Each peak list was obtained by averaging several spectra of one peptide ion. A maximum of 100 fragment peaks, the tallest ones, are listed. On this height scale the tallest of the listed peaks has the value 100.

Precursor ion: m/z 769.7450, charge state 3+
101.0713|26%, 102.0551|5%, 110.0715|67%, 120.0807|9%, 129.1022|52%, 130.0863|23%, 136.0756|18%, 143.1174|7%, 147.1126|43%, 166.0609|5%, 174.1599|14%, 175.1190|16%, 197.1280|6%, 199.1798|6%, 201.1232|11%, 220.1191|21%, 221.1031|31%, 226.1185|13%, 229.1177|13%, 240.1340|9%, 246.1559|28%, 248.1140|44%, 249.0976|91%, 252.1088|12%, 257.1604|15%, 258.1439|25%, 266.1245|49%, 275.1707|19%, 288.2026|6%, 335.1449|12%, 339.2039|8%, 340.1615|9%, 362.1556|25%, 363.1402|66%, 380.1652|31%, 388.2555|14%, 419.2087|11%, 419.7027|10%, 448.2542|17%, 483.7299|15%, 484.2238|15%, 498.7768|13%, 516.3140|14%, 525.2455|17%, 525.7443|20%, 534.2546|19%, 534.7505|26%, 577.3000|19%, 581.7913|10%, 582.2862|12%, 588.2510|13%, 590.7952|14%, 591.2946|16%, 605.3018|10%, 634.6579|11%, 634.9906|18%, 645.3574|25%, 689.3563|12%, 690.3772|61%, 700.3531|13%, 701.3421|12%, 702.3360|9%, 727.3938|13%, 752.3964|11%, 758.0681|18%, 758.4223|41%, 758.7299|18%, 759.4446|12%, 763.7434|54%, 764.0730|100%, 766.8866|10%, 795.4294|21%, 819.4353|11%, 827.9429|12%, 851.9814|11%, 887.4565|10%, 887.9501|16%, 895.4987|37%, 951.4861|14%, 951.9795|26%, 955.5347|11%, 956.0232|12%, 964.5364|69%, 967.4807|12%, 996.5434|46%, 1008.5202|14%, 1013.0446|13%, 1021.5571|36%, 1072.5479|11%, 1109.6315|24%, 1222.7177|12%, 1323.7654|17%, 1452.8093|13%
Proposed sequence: QHNPQLHETLLTHLEQLQK
Match confidence: 0.99
Formula: C101H163N31O31
Matched intensity: 73%
Bond coverage: 15 of 18
Marked peaks: 101.07 [a1], 102.06 [imm. E], 110.07 [imm. H], 129.10 [y1-H2O], 130.09 [y1-NH3], 147.11 [y1], 226.12 [internal PQ], 248.11 [b2-H2O], 249.10 [b2-NH3], 252.11 [internal HN], 257.16 [y2-H2O], 258.14 [y2-NH3], 266.12 [b2], 275.17 [y2], 339.20 [internal PQL], 340.16 [internal NPQ], 362.16 [b3-H2O], 363.14 [b3-NH3], 380.17 [b3], 388.26 [y3], 419.21 [b7-H2O^2], 419.70 [b7-NH3^2], 448.25 [y7^2], 483.73 [b8-H2O^2], 484.22 [b8-NH3^2], 498.78 [y8^2], 516.31 [y4], 534.25 [b9-H2O^2], 534.75 [b9-NH3^2], 588.25 [b5-NH3], 590.80 [b10-H2O^2], 591.29 [b10-NH3^2], 605.30 [internal PQLHE], 645.36 [y5], 700.35 [b6-H2O], 701.34 [b6-NH3], 702.34 [b6-NH3+i], 763.74 [prec-H2O^3], 764.07 [prec-NH3^3], 766.89 [b13-NH3^2], 795.43 [y13^2], 851.98 [y14^2], 887.46 [b15-H2O^2], 887.95 [b15-NH3^2], 895.50 [y7], 951.49 [b16-H2O^2], 951.98 [b16-NH3^2], 955.53 [y16-H2O^2], 956.02 [y16-NH3^2], 964.54 [y16^2], 996.54 [y8], 1008.52 [b17-NH3^2], 1013.04 [y17-NH3^2], 1021.56 [y17^2], 1072.55 [b18-NH3^2], 1109.63 [y9], 1222.72 [y10], 1323.77 [y11], 1452.81 [y12]

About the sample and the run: The analysed material came from Escherichia coli. Fragmentation used: HCD.